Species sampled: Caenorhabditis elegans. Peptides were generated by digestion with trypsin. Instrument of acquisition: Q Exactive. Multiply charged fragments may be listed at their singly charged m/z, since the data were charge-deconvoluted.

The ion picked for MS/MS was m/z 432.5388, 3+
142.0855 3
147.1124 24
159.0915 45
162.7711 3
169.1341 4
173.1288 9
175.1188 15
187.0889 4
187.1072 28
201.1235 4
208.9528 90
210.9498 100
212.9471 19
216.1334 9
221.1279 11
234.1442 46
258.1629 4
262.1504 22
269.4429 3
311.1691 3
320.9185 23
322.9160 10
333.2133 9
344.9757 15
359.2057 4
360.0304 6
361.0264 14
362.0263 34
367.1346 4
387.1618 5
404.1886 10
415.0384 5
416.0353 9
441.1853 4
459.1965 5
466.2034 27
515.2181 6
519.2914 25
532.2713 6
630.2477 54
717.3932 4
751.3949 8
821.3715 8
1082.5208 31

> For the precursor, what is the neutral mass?
First m/z − 1.00728, then × 3: 1294.595 Da.

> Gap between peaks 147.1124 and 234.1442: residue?
Observed 87.0318, residue mass 87.0320, matched to serine (S).

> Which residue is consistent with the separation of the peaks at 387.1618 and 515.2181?
The two peaks differ by 128.0563; this matches glutamine (Q), residue mass 128.0586.

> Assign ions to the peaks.
m/z 147.1124: y1
m/z 159.0915: imm. W
m/z 216.1334: y2-H2O
m/z 234.1442: y2
m/z 333.2133: y3
m/z 387.1618: b3
m/z 515.2181: b4
m/z 519.2914: y4
m/z 630.2477: b5

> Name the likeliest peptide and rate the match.
DRDQDFWVSK
Conf.: 99%
Runners-up: nothing close

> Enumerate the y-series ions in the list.
y1, y2, y3 and y4.

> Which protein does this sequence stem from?
Actin-related protein 2 (arx-2, P53489), residues 367 to 376.